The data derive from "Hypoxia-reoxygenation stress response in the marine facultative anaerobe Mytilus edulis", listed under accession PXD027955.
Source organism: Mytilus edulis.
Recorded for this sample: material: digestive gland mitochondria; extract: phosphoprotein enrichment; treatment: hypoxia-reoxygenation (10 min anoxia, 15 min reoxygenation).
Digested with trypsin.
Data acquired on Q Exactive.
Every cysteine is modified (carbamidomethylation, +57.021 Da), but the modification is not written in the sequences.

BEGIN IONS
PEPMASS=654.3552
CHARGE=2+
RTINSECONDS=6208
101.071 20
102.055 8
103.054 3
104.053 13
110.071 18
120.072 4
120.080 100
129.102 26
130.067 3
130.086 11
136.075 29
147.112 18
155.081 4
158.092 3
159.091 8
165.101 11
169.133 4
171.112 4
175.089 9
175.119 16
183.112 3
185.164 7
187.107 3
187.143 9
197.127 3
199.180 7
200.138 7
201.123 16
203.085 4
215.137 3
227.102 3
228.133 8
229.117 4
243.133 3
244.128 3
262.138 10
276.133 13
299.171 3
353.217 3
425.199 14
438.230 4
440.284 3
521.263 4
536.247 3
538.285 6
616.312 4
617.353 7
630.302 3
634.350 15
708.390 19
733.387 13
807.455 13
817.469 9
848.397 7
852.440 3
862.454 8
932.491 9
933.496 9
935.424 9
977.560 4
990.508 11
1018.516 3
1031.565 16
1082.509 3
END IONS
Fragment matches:
  101.071 imm. Q
  104.053 imm. M
  129.102 y1-H2O
  130.086 y1-NH3
  136.075 imm. Y
  147.112 y1
  175.089 a2
  203.085 b2
  244.128 y2-H2O
  262.138 y2
  299.171 int. QGL
  425.199 y3
  521.263 y4-NH3
  538.285 y4
  708.390 y6
  807.455 y7
  977.560 y9
Likeliest peptide: MAQGLVGLIYDK (confident, 99%)
Mass error: +0.3 ppm; Cleavages seen: 8 of 11; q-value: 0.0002; Source protein: Elongation factor Ts, mitochondrial (MEDL_53439, A0A8S3U5U0); Protein's organism: Mytilus edulis